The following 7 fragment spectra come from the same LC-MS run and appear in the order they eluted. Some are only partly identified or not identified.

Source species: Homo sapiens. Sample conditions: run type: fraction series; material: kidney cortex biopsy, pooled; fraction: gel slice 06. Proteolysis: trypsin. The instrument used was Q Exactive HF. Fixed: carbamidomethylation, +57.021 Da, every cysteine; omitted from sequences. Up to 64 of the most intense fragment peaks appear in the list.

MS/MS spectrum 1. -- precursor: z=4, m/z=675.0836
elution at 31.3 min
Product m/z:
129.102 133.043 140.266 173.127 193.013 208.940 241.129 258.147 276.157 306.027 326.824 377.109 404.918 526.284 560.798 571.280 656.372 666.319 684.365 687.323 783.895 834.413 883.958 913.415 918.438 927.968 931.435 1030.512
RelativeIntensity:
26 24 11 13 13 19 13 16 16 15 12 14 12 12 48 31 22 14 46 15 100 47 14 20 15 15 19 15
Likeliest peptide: TRPESICSVTPSTHDKTLGPGAEEK
P(correct): 0.90
Molecular formula: C112H185N33O42S
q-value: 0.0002
Assignments: 276.157 = y2 | 687.323 = y7 | 783.895 = y15++ | 834.413 = y16++ | 883.958 = y17++ | 571.280 = b5 | 684.365 = b6 | 931.435 = b8 | 1030.512 = b9 | 129.102 = y1-H2O | 258.147 = y2-H2O | 241.129 = b2-NH3 | 913.415 = b8-H2O | 656.372 = a6 | 666.319 = int PSTHDK | 133.043 = Imm-C(cam)

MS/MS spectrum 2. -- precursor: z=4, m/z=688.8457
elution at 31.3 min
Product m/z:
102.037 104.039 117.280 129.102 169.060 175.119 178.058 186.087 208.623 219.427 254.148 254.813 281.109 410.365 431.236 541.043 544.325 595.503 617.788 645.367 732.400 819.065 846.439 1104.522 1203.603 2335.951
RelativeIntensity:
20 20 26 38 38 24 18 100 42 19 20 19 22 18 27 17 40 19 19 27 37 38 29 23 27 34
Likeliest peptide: ANLEELRSQHNEKVEENSTLQQR
P(correct): 0.90
Molecular formula: C112H186N38O43
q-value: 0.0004
Assignments: 175.119 = y1 | 431.236 = y3 | 544.325 = y4 | 645.367 = y5 | 732.400 = y6 | 846.439 = y7 | 1104.522 = y9 | 1203.603 = y10 | 186.087 = b2 | 169.060 = b2-NH3

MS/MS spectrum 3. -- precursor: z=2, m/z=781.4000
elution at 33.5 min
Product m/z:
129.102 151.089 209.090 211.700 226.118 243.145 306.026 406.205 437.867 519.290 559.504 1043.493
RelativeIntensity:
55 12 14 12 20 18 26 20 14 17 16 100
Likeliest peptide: NKYIPQQDALEDK
P(correct): 0.90
Molecular formula: C68H108N18O24
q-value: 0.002
Assignments: 1043.493 = y9 | 243.145 = b2 | 406.205 = b3 | 519.290 = b4 | 129.102 = y1-H2O | 226.118 = b2-NH3

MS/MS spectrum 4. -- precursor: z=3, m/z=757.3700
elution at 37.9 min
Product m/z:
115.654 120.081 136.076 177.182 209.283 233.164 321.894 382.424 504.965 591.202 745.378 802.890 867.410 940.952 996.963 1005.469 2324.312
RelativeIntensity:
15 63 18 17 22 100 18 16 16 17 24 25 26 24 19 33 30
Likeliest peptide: FIEFEDSQEQEKKDLQTR
P(correct): 0.90
Molecular formula: C98H152N26O36
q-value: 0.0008
Assignments: 745.378 = y12++ | 802.890 = y13++ | 867.410 = y14++ | 940.952 = y15++ | 1005.469 = y16++ | 233.164 = a2 | 120.081 = Imm-F

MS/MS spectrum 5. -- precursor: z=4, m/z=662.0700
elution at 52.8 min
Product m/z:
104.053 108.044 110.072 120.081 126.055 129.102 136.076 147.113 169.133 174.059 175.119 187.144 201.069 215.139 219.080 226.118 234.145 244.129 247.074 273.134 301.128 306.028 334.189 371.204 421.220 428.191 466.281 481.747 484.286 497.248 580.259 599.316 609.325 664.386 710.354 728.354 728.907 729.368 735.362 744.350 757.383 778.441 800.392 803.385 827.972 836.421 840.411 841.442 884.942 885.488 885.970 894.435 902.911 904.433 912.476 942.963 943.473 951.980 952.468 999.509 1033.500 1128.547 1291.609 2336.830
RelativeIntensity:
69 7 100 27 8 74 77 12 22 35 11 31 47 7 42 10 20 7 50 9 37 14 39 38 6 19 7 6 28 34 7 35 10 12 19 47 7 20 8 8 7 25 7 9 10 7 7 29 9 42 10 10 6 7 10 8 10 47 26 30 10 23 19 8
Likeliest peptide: MDPVHYPSLADKYESALEDLHSK
P(correct): 0.99
Molecular formula: C117H177N29O39S
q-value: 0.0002
Assignments: 147.113 = y1 | 234.145 = y2 | 371.204 = y3 | 484.286 = y4 | 599.316 = y5 | 728.354 = y6 | 841.442 = y7 | 421.220 = y7++ | 912.476 = y8 | 999.509 = y9 | 1128.547 = y10 | 1291.609 = y11 | 710.354 = y12++ | 803.385 = y14++ | 951.980 = y17++ | 1033.500 = y18++ | 800.392 = y21+++ | 247.074 = b2 | 580.259 = b5 | 902.911 = b16++ | 129.102 = y1-H2O | 466.281 = y4-H2O | 894.435 = y16-H2O++ | 942.963 = y17-H2O++ | 943.473 = y17-NH3++ | 219.080 = a2 | 244.129 = int DK | 273.134 = int HY-CO | 301.128 = int HY | 334.189 = int PVH | 497.248 = int PVHY | 104.053 = Imm-M | 110.072 = Imm-H | 136.076 = Imm-Y

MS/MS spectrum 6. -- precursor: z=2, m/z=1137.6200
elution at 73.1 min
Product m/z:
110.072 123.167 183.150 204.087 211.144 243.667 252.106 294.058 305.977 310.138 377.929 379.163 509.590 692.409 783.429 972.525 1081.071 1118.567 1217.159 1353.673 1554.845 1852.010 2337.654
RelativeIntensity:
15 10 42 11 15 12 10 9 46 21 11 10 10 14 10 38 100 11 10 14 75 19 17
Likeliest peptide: LPPDPSLPCILVGPGTGIAPFR
P(correct): 0.60
Also possible: something unlisted 0.40
Assignments: 972.525 = y10 | 1554.845 = y15 | 1852.010 = y18 | 1081.071 = y21++ | 211.144 = b2 | 183.150 = a2 | 310.138 = int PPD

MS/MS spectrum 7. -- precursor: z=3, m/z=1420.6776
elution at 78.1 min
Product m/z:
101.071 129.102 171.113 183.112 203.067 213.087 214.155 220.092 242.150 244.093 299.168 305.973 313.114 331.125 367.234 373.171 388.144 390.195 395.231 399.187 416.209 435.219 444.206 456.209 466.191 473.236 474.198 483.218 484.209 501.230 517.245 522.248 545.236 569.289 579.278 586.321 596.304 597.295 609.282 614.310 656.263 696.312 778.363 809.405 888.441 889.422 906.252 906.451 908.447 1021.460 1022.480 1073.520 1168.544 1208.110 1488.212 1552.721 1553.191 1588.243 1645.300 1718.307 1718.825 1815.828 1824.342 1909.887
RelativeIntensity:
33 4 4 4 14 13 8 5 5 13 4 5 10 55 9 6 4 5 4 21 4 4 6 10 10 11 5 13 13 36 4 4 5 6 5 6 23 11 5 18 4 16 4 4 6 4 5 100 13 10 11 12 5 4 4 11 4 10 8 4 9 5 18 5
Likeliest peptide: SDQIGLPDFNAGAMENWGLVTYRENSLLFDPLSSSSSNK
P(correct): 0.90
Molecular formula: C186H283N49O64S
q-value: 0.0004
Assignments: 435.219 = y4 | 522.248 = y5 | 609.282 = y6 | 696.312 = y7 | 809.405 = y8 | 906.451 = y9 | 1168.544 = y11 | 203.067 = b2 | 331.125 = b3 | 444.206 = b4 | 501.230 = b5 | 614.310 = b6 | 129.102 = y1-H2O | 888.441 = y9-H2O | 889.422 = y9-NH3 | 313.114 = b3-H2O | 483.218 = b5-H2O | 484.209 = b5-NH3 | 596.304 = b6-H2O | 597.295 = b6-NH3 | 473.236 = a5 | 586.321 = a6 | 171.113 = int IG | 213.087 = int PD | 214.155 = int QI-CO | 242.150 = int QI | 244.093 = int DQ | 299.168 = int QIG | 474.198 = int PDFN | 545.236 = int PDFNA | 101.071 = Imm-Q